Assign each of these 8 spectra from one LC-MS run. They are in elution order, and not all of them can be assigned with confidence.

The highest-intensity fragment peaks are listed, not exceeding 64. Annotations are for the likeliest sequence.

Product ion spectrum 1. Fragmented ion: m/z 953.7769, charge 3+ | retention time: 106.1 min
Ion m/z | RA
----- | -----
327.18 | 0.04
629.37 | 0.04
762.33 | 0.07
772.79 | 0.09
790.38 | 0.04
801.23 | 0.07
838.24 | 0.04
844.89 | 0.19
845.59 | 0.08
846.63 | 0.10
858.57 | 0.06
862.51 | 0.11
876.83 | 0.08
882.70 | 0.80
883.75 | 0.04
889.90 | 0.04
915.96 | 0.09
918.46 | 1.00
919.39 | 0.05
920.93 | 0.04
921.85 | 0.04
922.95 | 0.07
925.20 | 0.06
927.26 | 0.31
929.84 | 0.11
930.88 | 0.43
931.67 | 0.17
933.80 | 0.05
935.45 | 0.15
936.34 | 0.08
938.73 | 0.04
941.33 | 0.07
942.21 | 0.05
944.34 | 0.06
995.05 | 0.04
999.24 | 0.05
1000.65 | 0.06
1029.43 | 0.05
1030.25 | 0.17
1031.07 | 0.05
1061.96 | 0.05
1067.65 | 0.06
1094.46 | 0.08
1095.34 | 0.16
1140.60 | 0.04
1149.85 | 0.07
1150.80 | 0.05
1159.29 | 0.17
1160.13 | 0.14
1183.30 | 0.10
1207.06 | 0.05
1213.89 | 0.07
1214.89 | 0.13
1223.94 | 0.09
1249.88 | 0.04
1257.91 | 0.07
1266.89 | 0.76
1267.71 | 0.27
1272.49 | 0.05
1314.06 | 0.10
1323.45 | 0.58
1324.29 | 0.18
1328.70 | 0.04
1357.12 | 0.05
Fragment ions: y(6) 801.23, y(8) +HE 1067.65, y(14)^2+ 930.88, y(15)^2+ +E 995.05, y(18)^2+ +EEA 1159.29, y(19)^2+ +Q 1223.94, y(20)^2+ +S 1266.89, y(21)^2+ +I 1323.45, y(21)^3+ 882.70, y(22)^3+ +V 915.96, b(3) +NVI 327.18, b(9) 1000.65, b(17)^2+ 1030.25, b(19)^2+ +FC(+57.02) 1183.30, b(21)^2+ +PY 1314.06, b(22)^2+ +S 1357.12, b(18)-H2O^2+ 1094.46, y(17)^2+ or b(18)-NH3^2+ 1095.34
Sequences that fit: {"NVISQEEAEK(+58.01)YLQMAHEFC(+57.02)PYSK": "35%", "none of these": "65%"}
Observed mass: 2858.309 Da

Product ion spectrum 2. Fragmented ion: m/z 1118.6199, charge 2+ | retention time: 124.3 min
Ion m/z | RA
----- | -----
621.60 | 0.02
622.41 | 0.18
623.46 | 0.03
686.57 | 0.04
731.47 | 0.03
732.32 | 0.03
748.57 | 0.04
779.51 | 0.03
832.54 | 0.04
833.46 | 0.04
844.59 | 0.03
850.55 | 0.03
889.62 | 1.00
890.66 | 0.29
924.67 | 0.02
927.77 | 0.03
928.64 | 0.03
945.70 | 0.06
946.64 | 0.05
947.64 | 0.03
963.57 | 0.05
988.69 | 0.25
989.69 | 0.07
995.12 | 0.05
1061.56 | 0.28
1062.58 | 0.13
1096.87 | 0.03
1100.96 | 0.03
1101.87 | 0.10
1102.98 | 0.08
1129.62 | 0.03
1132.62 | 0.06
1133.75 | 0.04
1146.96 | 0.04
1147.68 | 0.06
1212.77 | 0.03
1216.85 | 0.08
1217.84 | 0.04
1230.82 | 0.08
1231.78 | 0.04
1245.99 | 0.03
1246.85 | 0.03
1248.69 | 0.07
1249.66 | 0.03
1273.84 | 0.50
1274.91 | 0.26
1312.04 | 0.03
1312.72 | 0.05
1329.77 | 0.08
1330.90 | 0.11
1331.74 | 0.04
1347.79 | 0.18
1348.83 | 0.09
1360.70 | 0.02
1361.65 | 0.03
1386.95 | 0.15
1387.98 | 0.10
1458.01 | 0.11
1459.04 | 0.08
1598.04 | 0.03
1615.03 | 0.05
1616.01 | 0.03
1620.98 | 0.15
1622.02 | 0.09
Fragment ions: y(5) 622.41, y(8) +PGL 889.62, y(9) +V 988.69, y(10) +I 1101.87, y(11) +D 1216.85, y(12) +G 1273.84, y(13) +I 1386.95, y(14) +A 1458.01, y(15) +Y 1620.98, y(17)^2+ +NI 924.67, b(7) 779.51, b(8) +A 850.55, b(9) +I 963.57, b(12) +GDI 1248.69, b(13) +V 1347.79, b(16) +PGL 1615.03, b(8)-H2O 832.54, b(9)-H2O 945.70, b(12)-H2O 1230.82, b(13)-H2O 1329.77, b(13)-NH3 1330.90, y(5) isotope 623.46, y(8) isotope 890.66, y(9) isotope 989.69, y(10) isotope 1102.98, y(11) isotope 1217.84, b(12) isotope 1249.66, y(12) isotope 1274.91, b(13)-NH3 isotope 1331.74, b(13) isotope 1348.83, y(13) isotope 1387.98, y(14) isotope 1459.04, b(16) isotope 1616.01, y(15) isotope 1622.02
Sequences that fit: {"TSISNIYAIGDIVPGLPLAH(+57.02)K": "65%", "none of these": "35%"}
Observed mass: 2235.225 Da

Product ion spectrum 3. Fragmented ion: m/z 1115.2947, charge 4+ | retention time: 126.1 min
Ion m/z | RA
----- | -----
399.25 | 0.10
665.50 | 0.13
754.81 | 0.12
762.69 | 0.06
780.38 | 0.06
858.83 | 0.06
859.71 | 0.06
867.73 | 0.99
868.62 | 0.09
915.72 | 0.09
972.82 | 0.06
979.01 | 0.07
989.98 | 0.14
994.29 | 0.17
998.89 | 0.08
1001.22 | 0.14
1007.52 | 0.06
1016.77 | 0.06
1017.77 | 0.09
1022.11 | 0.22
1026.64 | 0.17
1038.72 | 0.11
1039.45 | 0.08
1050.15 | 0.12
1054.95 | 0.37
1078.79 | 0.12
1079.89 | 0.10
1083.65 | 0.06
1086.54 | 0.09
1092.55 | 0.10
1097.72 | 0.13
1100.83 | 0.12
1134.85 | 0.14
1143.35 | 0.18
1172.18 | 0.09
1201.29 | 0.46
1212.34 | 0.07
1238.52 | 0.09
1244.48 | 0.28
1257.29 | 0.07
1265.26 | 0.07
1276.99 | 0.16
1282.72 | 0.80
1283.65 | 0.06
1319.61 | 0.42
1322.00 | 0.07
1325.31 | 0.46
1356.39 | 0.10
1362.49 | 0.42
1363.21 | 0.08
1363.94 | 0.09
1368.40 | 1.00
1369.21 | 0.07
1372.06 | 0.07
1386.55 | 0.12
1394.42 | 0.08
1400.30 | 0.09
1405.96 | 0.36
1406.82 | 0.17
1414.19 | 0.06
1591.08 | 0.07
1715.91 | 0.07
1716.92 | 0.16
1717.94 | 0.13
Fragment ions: y(5) 665.50, y(6) +D 780.38, y(8) +QV 1007.52, y(12)^2+ 754.81, y(14)^2+ +PK 867.73, y(18)^3+ 762.69, y(20)^2+ +LD 1257.29, y(21)^2+ +E 1322.00, y(22)^2+ +E 1386.55, y(24)^3+ +TK 1001.22, y(25)^3+ +L 1038.72, y(27)^3+ +SV 1100.83, y(29)^3+ +IT 1172.18, y(32)^3+ +DES 1282.72, y(33)^3+ +Q 1325.31, y(34)^3+ +E 1368.40, y(35)^3+ +I 1405.96, b(23)^2+ 1362.49, b(32)^3+ 1265.26, y(14)-H2O 1715.91, b(9)-H2O 1039.45, y(17)^2+ or b(19)-NH3^2+ 1078.79, y(18)^2+ or b(20)-NH3^2+ 1143.35, y(14)-NH3 or b(29)-H2O^2+ 1716.92
Sequences that fit: {"ELIEQDESITSVLTKEELDEC(+57.02)FDPKHHLNQVDTIFER picked at isotope +1": "45%", "ELIEQDESITSVLTKEELDEC(+57.02)FDPKHHLN(+0.98)QVDTIFER": "30%", "none of these": "25%"}
The 1 Da shift has two readings: isotope or deamidation.
Observed mass: 4457.150 Da (M+1 peak)

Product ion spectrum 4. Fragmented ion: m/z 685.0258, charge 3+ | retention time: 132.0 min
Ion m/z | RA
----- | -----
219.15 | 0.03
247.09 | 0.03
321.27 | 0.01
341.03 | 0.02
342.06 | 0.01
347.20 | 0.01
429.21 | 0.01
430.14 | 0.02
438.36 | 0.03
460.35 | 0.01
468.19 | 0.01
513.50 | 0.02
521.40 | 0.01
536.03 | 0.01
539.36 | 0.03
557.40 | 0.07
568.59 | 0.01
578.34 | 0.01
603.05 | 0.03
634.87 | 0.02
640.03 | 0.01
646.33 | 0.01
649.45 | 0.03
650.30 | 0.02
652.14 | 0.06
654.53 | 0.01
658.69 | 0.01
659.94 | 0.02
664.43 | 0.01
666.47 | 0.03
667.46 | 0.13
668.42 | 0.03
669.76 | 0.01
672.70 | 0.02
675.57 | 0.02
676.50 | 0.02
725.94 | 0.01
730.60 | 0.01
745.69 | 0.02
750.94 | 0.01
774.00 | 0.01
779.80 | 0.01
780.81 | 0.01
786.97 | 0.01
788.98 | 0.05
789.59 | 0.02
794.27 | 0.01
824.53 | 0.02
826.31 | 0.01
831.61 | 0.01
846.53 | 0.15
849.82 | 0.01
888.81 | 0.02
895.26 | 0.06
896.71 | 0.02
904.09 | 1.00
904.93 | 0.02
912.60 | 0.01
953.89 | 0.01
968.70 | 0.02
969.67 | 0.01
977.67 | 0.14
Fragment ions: y(13)^2+ 745.69, y(14)^2+ +S 788.98, y(15)^2+ +N(+0.98) 846.53, y(16)^2+ +D 904.09, y(16)^3+ 603.05, y(17)^2+ +F 977.67, y(17)^3+ 652.14, b(2) +VF 247.09, a(2) 219.15
Sequences that fit: {"VFDN(+0.98)SQLVAEYAADIIRK": "55%", "VFDNSQ(+0.98)LVAEYAADIIRK": "5%", "none of these": "40%"}
Same sequence; the site is what is uncertain.
Observed mass: 2052.056 Da

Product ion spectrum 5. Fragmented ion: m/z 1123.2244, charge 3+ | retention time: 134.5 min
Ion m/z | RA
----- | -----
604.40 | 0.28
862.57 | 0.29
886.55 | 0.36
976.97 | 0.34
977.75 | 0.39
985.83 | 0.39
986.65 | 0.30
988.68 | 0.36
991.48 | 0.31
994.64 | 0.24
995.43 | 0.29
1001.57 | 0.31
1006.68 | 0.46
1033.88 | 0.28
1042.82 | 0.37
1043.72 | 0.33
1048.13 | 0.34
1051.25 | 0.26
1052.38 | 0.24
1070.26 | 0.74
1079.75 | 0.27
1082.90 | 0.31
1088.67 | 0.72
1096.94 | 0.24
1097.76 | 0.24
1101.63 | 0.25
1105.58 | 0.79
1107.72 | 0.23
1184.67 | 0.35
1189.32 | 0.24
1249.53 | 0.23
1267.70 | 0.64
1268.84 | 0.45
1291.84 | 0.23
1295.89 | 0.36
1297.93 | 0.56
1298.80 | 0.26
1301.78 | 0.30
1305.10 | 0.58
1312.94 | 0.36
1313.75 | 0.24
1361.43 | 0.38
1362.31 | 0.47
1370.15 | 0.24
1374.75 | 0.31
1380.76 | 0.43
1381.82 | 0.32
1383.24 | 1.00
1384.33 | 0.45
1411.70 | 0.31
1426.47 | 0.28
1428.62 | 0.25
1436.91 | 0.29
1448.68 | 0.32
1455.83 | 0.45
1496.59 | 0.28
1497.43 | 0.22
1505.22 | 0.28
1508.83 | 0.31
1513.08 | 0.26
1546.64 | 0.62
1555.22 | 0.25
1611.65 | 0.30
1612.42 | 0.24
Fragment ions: y(8) 862.57, y(9) +E 991.48, y(11) +FE 1267.70, y(12) +I 1380.76, b(18)^2+ 994.64, b(19)^2+ +I 1051.25, b(21)^2+ +FE 1189.32, b(28)^2+ 1555.22, b(29)^2+ +L 1611.65, y(11)-H2O 1249.53, y(11) isotope 1268.84, y(12) isotope 1381.82
Sequences that fit: {"INNPTHQLFQFSASDTSVIFEETDGETVLK": "80%", "none of these": "20%"}
Observed mass: 3366.651 Da

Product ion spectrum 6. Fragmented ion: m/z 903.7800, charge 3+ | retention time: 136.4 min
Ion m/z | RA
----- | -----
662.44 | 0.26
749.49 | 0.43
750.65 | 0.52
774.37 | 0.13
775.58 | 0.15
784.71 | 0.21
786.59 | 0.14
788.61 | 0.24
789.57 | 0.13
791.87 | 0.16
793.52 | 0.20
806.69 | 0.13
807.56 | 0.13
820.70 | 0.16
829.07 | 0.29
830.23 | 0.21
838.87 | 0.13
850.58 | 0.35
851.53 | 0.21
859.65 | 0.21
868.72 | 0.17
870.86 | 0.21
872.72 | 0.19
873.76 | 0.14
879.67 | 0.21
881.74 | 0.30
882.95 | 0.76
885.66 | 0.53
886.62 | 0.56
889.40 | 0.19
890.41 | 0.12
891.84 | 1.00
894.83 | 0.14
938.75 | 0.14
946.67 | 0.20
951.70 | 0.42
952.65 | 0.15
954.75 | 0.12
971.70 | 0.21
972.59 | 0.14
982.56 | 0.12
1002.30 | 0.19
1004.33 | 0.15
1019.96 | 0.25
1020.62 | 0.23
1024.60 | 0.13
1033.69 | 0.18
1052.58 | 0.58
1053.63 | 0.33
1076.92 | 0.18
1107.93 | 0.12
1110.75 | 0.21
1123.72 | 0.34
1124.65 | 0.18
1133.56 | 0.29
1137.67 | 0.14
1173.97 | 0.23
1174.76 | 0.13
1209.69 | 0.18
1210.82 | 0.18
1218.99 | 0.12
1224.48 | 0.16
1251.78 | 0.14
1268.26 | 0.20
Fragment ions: y(5) 662.44, y(6) +S 749.49, y(7) +T 850.58, y(9) +TT 1052.58, y(10) +A 1123.72, y(11) +Q 1251.78, y(18)^2+ 1002.30, y(22)^2+ 1218.99, b(8) 807.56, b(15)^2+ 793.52, b(16)^2+ +A 829.07, b(17)^2+ +T 879.67, b(22)^2+ 1173.97, b(23)^2+ +T 1224.48, y(17)^2+ or y(8) 951.70, y(7) isotope 851.53, y(9) isotope 1053.63, y(10) isotope 1124.65
Sequences that fit: {"SKGGNYVTFGEFGLQATTTSWITSR picked at isotope +1": "30%", "SKGGN(+0.98)YVTFGEFGLQATTTSWITSR": "25%", "SKGGNYVTFGEFGLQ(+0.98)ATTTSWITSR": "15%", "none of these": "30%"}
Observed mass: 2708.318 Da (M+1 peak)

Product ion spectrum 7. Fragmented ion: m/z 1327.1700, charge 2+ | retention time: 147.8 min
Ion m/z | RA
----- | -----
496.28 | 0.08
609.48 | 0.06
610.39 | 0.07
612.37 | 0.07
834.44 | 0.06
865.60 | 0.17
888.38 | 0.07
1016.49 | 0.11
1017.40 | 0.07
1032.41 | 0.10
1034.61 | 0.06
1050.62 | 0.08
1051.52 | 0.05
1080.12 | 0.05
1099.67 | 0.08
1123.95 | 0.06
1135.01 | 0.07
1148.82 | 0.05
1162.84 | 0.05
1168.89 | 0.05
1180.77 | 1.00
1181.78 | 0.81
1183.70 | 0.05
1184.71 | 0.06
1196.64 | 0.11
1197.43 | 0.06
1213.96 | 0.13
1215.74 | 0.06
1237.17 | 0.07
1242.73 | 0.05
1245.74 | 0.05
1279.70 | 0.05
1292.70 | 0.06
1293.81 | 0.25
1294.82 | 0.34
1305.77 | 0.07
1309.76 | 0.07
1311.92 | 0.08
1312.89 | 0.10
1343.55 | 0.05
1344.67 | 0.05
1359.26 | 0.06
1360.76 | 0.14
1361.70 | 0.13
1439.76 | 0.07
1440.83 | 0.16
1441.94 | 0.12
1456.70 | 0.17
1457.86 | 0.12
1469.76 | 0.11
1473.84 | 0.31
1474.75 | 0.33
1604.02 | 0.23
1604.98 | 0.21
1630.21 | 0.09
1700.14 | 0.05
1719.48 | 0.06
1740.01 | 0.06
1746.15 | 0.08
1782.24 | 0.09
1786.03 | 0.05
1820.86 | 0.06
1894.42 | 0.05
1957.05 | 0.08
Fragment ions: y(10) 1180.77, y(11) +L 1293.81, y(12) +F 1440.83, y(13) +Y 1604.02, b(3) +(+57.02)-FYQ 496.28, b(4) +L 609.48, b(6) +PQ 834.44, b(8) +SE 1050.62, b(10) +YF 1360.76, b(11) +L 1473.84, b(14) +PSQ 1786.03, y(10)-H2O 1162.84, b(9)-NH3 1196.64, b(11)-NH3 1456.70, b(8) isotope 1051.52, y(10) isotope 1181.78, b(10) isotope 1361.70, y(12) isotope 1441.94, b(11)-NH3 isotope 1457.86, b(11) isotope 1474.75, y(13) isotope 1604.98
Sequences that fit: {"(+57.02)-FYQLPQSEYFLPSQTNFIFVK": "40%", "none of these": "60%"}
Observed mass: 2652.325 Da

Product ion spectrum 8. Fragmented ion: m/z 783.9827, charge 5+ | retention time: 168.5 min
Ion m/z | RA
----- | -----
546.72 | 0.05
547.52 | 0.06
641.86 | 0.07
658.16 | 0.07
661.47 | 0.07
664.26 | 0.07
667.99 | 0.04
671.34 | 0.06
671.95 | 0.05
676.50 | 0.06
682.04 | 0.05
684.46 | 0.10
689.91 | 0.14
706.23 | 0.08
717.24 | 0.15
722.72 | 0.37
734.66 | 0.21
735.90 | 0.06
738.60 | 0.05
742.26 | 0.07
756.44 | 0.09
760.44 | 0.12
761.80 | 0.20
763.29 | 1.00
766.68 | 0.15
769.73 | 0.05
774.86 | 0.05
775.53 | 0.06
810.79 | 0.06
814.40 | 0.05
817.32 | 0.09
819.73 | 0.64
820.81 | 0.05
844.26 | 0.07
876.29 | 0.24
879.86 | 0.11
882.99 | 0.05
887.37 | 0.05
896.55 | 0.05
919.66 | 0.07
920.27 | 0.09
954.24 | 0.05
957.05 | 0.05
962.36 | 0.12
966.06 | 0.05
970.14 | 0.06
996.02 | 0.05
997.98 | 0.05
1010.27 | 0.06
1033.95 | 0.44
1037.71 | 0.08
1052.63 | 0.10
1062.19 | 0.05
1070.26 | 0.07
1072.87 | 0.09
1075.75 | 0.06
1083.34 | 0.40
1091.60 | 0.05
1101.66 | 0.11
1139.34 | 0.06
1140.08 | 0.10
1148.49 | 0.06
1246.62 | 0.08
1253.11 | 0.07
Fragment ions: y(13)^2+ 734.66, y(14)^2+ +G 763.29, y(15)^2+ +I 819.73, y(16)^2+ +I 876.29, b(7) 814.40, b(13)^2+ 761.80, b(17)^2+ 970.14, b(18)^2+ +Q 1033.95, b(18)^3+ 689.91, b(19)^2+ +V 1083.34, b(19)^3+ 722.72, b(20)^2+ +I 1140.08, b(20)^3+ 760.44, b(24)^3+ 879.86, b(22)^3+ or b(14)-H2O^2+ 817.32
Sequences that fit: {"LQ(+0.98)EEDPTFHAHTDEETGQVIIGGMGELHLDILVDR": "60%", "LQEEDPTFHAHTDEETGQVIIGGMGELHLDILVDR picked at isotope +1": "10%", "LQEEDPTFHAHTDEETGQ(+0.98)VIIGGMGELHLDILVDR": "5%", "none of these": "25%"}
Observed mass: 3914.877 Da

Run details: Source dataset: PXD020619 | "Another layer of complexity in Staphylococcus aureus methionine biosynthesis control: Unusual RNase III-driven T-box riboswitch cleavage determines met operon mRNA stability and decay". Taxonomy: Staphylococcus aureus subsp. aureus str. Newman. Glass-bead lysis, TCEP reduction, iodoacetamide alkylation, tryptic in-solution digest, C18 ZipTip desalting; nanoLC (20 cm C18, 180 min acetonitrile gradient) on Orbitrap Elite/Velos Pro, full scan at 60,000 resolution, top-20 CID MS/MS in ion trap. Sample conditions: strain: Newman; material: cells; medium: chemically defined medium without methionine; treatment: methionine addition after methionine deprivation; dose: 10 mM methionine; time: 240 min after methionine addition; method: Orbitrap Elite, label-free. Proteolytic enzyme: trypsin. The spectra were recorded with CID fragmentation. The fragment scans are low resolution (about ±0.5 m/z).